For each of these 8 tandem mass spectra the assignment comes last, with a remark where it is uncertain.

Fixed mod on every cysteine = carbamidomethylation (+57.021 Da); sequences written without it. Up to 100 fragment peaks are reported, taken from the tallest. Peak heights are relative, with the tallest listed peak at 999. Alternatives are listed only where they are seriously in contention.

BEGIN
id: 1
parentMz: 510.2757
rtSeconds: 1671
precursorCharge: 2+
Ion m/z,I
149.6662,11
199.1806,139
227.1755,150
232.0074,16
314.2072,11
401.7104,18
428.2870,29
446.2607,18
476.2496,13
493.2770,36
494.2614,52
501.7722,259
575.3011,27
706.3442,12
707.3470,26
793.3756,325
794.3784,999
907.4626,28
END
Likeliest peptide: IISMEGLEK, probability 0.99
Theoretical neutral mass: 1018.5369 Da
Mass error: -0.0 ppm
Species: Staphylococcus aureus
Stretches of unproven order: G6-K9
Assigned peaks: 199.1806 a2 | 227.1755 b2 | 314.2072 b3 | 446.2607 y4 | 575.3011 y5 | 706.3442 y6 | 793.3756 y7

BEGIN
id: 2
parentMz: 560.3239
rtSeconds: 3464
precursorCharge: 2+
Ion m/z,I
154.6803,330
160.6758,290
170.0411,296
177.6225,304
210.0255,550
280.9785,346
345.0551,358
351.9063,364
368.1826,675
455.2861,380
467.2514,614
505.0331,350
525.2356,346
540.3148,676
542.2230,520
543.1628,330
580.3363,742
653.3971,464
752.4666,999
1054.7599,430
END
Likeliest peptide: LNGLAALVTTF, probability 0.75
Assigned peaks: 368.1826 y3 | 467.2514 y4 | 540.3148 b6 | 580.3363 y5 | 653.3971 b7 | 752.4666 b8

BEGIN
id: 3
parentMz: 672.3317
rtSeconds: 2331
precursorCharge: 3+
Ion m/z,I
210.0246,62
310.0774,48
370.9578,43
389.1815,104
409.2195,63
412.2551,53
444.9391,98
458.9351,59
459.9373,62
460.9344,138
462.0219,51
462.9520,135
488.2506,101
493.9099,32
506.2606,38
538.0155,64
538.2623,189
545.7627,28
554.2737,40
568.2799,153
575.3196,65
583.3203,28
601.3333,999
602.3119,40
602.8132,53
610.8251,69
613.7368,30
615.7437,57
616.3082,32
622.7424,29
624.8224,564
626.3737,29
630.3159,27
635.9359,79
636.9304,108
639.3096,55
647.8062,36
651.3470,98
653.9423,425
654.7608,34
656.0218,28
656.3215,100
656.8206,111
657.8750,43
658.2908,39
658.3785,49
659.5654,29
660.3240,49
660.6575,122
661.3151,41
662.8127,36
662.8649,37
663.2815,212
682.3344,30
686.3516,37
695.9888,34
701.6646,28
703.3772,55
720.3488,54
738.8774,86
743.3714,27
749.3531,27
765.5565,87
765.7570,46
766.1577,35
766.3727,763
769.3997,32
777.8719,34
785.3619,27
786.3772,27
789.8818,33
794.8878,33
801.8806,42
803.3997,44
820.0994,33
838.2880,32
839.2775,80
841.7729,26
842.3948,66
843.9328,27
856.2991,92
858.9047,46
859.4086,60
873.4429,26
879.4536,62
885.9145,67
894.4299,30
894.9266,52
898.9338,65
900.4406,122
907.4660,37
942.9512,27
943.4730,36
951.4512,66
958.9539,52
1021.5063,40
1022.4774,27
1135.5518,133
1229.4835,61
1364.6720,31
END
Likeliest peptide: IIANYGAGFNNIDIEYAR picked at isotope +1, probability 0.90
Theoretical neutral mass: 2012.9956 Da
Species: Staphylococcus aureus
Stretches of unproven order: I1-A3, G6-A7, G8-F9, Y16-R18
Assigned peaks: 409.2195 y3 | 412.2551 b4 | 488.2506 y8-H2O++ | 538.2623 y4 | 545.7627 y9-NH3++ | 554.2737 y9++ | 575.3196 b5 | 647.8062 y11-NH3++ | 651.3470 y5 | 656.3215 y11++ | 656.8206 y11++ M+1 | 686.3516 b7-NH3 | 703.3772 b7 | 720.3488 y13++ | 743.3714 b8-NH3 | 749.3531 y6-NH3 | 766.3727 y6 | 801.8806 y14++ | 858.9047 y15++ | 859.4086 y15++ M+1 | 879.4536 y7 | 885.9145 y16-NH3++ | 907.4660 b9 | 1021.5063 b10 | 1135.5518 b11

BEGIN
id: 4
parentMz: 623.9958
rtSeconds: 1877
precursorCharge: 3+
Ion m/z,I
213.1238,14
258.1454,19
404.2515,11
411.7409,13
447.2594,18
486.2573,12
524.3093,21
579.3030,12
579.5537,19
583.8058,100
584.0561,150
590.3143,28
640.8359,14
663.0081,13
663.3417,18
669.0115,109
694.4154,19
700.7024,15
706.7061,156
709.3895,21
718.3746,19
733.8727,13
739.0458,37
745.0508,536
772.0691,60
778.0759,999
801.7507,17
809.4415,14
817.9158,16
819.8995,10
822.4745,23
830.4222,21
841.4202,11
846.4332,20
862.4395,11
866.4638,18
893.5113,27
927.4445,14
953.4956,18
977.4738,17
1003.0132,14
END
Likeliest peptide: PLPTTAQIAMQQGESVAK, probability 0.90
Theoretical neutral mass: 1868.9666 Da
Mass error: -0.5 ppm
Stretches of unproven order: P1-L2, P3-Q7, G13-E14, S15-K18
Assigned peaks: 258.1454 y5-H2O++ | 404.2515 y4 | 590.3143 y6 | 709.3895 b7 | 718.3746 y7 | 822.4745 b8 | 830.4222 y16++ | 846.4332 y8 | 893.5113 b9 | 977.4738 y9

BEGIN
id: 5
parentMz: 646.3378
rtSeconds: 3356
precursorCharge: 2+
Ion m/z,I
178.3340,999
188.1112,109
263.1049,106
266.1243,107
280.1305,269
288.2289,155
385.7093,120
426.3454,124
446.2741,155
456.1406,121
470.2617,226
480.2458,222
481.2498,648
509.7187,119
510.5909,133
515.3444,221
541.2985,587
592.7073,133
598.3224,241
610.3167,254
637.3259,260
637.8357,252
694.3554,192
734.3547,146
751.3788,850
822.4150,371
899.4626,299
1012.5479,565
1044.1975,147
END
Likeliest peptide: QIDIAGPGFINF, probability 0.90
Theoretical neutral mass: 1290.6608 Da
Mass error: +0.2 ppm
Species: Staphylococcus aureus
Stretches of unproven order: Q1-I4, P7-F9, N11-F12
Assigned peaks: 263.1049 y2-NH3 | 280.1305 y2 | 470.2617 b4 | 541.2985 b5 | 598.3224 b6 | 694.3554 y6 | 734.3547 y7-NH3 | 751.3788 y7 | 822.4150 y8 | 899.4626 b9 | 1012.5479 b10

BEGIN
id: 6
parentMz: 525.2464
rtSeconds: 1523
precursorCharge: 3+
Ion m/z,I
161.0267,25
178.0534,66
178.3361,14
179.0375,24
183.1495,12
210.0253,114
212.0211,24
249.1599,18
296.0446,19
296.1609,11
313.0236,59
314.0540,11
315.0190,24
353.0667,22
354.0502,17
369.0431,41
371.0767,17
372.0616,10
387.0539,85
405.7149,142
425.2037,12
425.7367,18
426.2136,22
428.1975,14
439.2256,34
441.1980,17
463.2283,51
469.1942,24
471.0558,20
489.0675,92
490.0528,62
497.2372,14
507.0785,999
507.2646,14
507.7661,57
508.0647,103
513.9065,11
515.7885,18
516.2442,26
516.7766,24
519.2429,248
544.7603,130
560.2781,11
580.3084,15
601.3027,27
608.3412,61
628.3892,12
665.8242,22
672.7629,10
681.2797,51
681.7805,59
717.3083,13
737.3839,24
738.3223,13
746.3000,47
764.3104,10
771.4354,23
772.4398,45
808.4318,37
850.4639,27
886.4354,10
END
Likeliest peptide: QDEIYDIHVNN(+0.98)GR, probability 0.80; or QDEIYDIHVN(+0.98)NGR, probability 0.20
The doubt is over which residue is modified.
Species: Staphylococcus aureus
Assigned peaks, taking the likeliest candidate: 405.7149 y7++ | 463.2283 y8++ | 469.1942 b4-NH3 | 519.2429 prec-H2O+++ | 544.7603 y9++ | 560.2781 y5 | 601.3027 y10++ | 665.8242 y11++ | 746.3000 b6-H2O | 764.3104 b6

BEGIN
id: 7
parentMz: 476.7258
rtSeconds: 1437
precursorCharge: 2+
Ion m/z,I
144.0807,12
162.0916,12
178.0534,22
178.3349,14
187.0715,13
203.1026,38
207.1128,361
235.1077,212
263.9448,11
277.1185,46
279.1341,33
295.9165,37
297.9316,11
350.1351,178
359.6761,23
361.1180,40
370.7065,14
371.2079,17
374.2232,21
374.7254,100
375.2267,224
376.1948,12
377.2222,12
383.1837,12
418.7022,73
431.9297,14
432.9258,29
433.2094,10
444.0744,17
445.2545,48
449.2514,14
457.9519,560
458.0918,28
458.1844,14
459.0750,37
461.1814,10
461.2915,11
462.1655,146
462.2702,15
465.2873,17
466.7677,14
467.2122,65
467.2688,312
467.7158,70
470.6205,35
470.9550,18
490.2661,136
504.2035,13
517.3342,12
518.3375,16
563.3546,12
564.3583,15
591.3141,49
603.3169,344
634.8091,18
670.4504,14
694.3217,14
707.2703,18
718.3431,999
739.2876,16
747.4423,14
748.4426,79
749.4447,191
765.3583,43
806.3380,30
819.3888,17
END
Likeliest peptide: SFDPEMVK, probability 0.98
Theoretical neutral mass: 951.4372 Da
Mass error: -0.1 ppm
Species: Staphylococcus aureus
Stretches of unproven order: P4-E5
Assigned peaks: 207.1128 a2 | 235.1077 b2 | 350.1351 b3 | 359.6761 y6++ | 377.2222 y3 | 433.2094 y7++ | 467.7158 prec-H2O++ | 603.3169 y5 | 707.2703 b6 | 718.3431 y6 | 806.3380 b7

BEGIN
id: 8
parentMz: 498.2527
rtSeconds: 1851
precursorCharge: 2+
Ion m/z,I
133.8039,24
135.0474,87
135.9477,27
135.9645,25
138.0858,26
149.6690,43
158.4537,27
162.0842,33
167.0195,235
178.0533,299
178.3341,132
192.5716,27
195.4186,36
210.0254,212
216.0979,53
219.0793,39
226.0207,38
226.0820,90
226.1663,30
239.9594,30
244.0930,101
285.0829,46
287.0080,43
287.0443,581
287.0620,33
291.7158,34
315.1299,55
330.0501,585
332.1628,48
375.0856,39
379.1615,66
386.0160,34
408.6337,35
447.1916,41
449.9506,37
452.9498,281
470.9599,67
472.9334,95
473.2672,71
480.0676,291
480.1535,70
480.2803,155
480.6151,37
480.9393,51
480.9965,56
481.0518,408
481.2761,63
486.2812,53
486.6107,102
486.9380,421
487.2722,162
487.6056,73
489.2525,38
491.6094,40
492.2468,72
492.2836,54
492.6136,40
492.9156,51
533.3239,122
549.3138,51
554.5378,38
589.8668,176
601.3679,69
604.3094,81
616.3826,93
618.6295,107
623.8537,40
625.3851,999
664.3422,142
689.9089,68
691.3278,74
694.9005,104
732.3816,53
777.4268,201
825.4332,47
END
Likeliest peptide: SMIDGAVFR, probability 0.50
Assigned peaks: 219.0793 b2 | 332.1628 b3 | 447.1916 b4 | 489.2525 prec-H2O++ | 549.3138 y5 | 664.3422 y6 | 777.4268 y7

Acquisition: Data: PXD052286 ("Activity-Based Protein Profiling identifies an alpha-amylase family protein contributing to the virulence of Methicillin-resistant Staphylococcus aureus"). Sample organism: Staphylococcus aureus. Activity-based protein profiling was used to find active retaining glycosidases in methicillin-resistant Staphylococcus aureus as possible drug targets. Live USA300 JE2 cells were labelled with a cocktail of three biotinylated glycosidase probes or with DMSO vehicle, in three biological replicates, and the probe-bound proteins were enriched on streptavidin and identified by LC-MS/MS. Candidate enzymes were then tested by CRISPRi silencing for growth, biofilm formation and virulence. Sample conditions: strain: USA300 JE2; material: cells; medium: tryptic soy agar with 100 mM MgCl2; time: 24 h growth; extract: streptavidin enrichment of probe-labelled proteins. Protein cleavage by trypsin. Instrument: LTQ Orbitrap (fragmentation by CID).